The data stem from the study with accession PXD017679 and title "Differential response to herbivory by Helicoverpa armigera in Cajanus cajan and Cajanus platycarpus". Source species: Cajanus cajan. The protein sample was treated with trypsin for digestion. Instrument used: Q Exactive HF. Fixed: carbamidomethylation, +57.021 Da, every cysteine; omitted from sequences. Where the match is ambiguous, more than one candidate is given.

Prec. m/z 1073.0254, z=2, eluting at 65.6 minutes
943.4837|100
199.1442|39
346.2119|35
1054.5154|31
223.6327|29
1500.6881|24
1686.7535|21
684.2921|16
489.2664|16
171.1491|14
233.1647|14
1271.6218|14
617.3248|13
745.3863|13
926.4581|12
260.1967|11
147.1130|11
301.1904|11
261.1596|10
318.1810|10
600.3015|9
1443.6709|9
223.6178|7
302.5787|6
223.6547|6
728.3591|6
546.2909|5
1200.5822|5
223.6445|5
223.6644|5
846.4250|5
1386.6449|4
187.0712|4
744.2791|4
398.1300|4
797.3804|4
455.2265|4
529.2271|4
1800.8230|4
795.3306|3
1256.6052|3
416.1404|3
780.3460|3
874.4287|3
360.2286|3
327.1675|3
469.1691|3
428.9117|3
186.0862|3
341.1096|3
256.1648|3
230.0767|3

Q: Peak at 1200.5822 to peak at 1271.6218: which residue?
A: The peaks are 71.0396 apart, matching alanine (A) with residue mass 71.0371.

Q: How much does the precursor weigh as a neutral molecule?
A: 2144.036 Da, found by subtracting 1.00728 from the m/z and multiplying the difference by 2.

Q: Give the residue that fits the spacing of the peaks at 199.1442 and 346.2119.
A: Subtraction gives 147.0677, which matches the residue mass of phenylalanine (F) (147.0684).

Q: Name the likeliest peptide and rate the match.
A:
1. VVFLGEGGDAEQPTQQNDLK | 99%

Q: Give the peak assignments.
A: 147.1130 y(1); 260.1967 y(2); 489.2664 y(4); 617.3248 y(5); 745.3863 y(6); 846.4250 y(7); 943.4837 y(8); 1200.5822 y(10); 1271.6218 y(11); 1386.6449 y(12); 1443.6709 y(13); 1500.6881 y(14); 1686.7535 y(16); 199.1442 b(2); 346.2119 b(3); 874.4287 b(9); 600.3015 y(5)-NH3; 728.3591 y(6)-NH3; 926.4581 y(8)-NH3; 1054.5154 y(9)-NH3; 171.1491 a(2); 187.0712 internal-GE; 230.0767 internal-ND; 233.1647 internal-FL-CO; 261.1596 internal-FL; 318.1810 internal-FLG; 327.1675 internal-QPT; 360.2286 internal-VFL; 455.2265 internal-QPTQ; 684.2921 internal-PTQQND

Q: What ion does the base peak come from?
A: The peak at m/z 943.4837 belongs to y(8), i.e. the last 8 residues (PTQQNDLK), charge 1+.

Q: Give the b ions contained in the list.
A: b2, b3 and b9.

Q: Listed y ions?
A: y1, y2, y4, y5, y6, y7, y8, y10, y11, y12, y13, y14 and y16.

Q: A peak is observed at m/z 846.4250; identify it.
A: The annotation at m/z 846.4250 is y(7), which stands for the last 7 residues (TQQNDLK), charge 1+.